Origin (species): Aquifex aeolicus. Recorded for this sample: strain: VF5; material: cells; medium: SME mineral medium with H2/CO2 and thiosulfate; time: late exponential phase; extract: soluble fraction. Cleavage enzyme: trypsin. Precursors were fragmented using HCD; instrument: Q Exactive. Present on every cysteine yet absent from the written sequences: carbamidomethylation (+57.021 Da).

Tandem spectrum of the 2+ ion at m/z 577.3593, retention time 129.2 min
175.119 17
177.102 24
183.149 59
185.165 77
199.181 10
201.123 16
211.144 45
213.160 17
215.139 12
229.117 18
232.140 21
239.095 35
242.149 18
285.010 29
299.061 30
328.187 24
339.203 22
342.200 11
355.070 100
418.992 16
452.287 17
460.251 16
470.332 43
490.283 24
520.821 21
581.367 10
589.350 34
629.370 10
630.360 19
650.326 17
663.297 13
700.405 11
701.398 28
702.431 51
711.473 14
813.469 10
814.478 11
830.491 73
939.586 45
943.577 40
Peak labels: 175.119 y1 +R | 490.283 y4 +LMA | 589.350 y5 +V | 702.431 y6 +L | 830.491 y7 +Q | 943.577 y8 +I | 520.821 y9²⁺ +P | 211.144 b2 +LP | 452.287 b4 +IQ | 813.469 y7-NH3 | 183.149 a2 | 339.203 int(PIQ)
Best match: LPIQLVLMAR, 0.99
Chemical formula: C53H96N14O12S
Calculated mass: 1152.7053 Da
Error: -1.1 ppm
Share of listed intensity explained: 37%
Bonds covered: 7 of 9
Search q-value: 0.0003
Organism: Aquifex aeolicus
Stretches of unproven order: L7-A9
Another precursor seems to contribute: VIDLLQPIIK (2+), giving 213.160 b2 | 328.187 b3 | 470.332 y4 | 711.473 y6 | 939.586 y8